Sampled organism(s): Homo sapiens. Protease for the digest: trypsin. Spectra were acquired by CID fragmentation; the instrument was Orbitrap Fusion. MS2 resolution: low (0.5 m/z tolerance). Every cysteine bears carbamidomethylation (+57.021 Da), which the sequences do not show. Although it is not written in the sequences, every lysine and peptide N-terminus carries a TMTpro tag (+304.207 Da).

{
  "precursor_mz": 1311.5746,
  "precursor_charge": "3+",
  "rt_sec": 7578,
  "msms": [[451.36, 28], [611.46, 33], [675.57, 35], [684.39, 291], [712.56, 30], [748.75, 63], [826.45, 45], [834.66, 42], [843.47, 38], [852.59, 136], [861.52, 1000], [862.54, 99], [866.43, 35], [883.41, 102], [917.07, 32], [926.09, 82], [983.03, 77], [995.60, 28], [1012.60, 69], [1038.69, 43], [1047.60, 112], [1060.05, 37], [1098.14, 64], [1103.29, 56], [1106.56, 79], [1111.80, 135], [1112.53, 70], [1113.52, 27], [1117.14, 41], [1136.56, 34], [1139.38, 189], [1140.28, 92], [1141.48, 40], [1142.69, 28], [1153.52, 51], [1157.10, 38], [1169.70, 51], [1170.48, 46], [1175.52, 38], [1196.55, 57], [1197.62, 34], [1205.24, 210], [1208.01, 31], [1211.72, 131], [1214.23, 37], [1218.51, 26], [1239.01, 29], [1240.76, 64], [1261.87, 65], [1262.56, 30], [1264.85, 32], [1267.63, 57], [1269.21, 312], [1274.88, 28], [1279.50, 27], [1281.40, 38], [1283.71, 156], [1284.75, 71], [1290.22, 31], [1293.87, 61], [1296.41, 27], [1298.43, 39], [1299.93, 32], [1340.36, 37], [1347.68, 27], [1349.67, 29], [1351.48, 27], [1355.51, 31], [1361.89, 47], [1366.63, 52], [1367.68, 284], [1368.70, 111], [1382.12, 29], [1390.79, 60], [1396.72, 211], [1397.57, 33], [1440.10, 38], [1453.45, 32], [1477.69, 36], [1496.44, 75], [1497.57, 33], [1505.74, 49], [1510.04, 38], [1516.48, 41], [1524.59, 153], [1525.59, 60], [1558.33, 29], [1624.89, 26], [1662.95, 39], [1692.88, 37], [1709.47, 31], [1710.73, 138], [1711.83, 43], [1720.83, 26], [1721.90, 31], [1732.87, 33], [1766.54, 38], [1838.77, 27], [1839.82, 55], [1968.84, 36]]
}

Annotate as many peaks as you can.
451.36,y1
611.46,y2
826.45,y4
883.41,y5
1012.60,y6
1367.68,y9
684.39,y9^2
1624.89,y11
1721.90,y12
861.52,y12^2
926.09,y13^2
983.03,y14^2
1047.60,y15^2
1111.80,y16^2
1205.24,y17^2
1240.76,y18^2
1269.21,y19^2
1390.79,y21^2
1505.74,y23^2
1720.83,y26^2
1153.52,b7
1524.59,b11
1710.73,b12
1839.82,b13
1968.84,b14
1106.56,b16^2
1283.71,b19^2
1349.67,y9-H2O
1396.72,b21^2 or b9
1368.70,y9+i
1711.83,b12+i

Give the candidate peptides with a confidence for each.
STDWEDDGWGAWEENEPQEPEEEGNTCK [0.99]